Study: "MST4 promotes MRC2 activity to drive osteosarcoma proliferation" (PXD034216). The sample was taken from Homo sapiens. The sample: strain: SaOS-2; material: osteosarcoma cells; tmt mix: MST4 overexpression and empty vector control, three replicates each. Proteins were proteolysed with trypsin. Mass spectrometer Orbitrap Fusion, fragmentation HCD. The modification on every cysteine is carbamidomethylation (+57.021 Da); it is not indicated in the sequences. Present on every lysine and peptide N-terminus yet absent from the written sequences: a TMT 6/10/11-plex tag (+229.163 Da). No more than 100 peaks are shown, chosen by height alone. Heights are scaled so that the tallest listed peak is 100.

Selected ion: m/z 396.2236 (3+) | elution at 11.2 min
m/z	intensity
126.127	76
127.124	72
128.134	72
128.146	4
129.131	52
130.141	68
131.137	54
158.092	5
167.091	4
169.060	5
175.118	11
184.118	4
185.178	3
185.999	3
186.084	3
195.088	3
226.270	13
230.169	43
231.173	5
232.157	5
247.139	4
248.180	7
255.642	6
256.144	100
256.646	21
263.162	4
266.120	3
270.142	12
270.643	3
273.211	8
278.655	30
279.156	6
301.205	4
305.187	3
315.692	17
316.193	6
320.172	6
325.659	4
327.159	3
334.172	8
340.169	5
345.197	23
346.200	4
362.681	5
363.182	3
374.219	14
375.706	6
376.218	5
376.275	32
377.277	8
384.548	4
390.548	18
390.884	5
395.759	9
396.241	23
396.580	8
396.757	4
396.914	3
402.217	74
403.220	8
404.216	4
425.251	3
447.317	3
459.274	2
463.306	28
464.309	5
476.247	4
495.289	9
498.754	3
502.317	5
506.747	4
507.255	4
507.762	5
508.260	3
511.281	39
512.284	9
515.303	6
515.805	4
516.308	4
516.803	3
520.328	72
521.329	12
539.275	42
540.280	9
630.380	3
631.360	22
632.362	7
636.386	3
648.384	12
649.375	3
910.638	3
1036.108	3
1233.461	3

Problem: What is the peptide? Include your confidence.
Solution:
- DGHQGSK (high)

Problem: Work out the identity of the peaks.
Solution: 376.275 -> y1, 463.306 -> y2, 232.157 -> y2 2+, 520.328 -> y3, 648.384 -> y4, 345.197 -> b1, 402.217 -> b2, 539.275 -> b3, 270.142 -> b3 2+, 334.172 -> b4 2+, 362.681 -> b5 2+, 502.317 -> y3-H2O, 630.380 -> y4-H2O, 631.360 -> y4-NH3, 315.692 -> y4-H2O 2+, 325.659 -> b4-NH3 2+, 374.219 -> a2, 511.281 -> a3, 390.548 -> parent-NH3 3+, 167.091 -> int GH-CO, 195.088 -> int GH, 230.169 -> intact tag, 126.127 -> tag reporter, 127.124 -> tag reporter, 128.134 -> tag reporter, 129.131 -> tag reporter, 130.141 -> tag reporter, 131.137 -> tag reporter, 231.173 -> intact tag iso1, 270.643 -> b3 2+ iso1, 316.193 -> y4-H2O 2+ iso1, 346.200 -> b1 iso1, 363.182 -> b5 2+ iso1, 377.277 -> y1 iso1, 390.884 -> parent-NH3 3+ iso1, 403.220 -> b2 iso1, 464.309 -> y2 iso1, 512.284 -> a3 iso1, 521.329 -> y3 iso1, 540.280 -> b3 iso1, 632.362 -> y4-NH3 iso1

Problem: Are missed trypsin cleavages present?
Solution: None were missed.

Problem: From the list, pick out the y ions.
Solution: y1, y2, y3 and y4.

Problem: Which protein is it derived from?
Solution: F-actin-uncapping protein LRRC16A (CARMIL1, Q5VZK9), residues 1350 to 1356.

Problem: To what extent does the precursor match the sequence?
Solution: Calc. m/z 396.2242, error -1.5 ppm.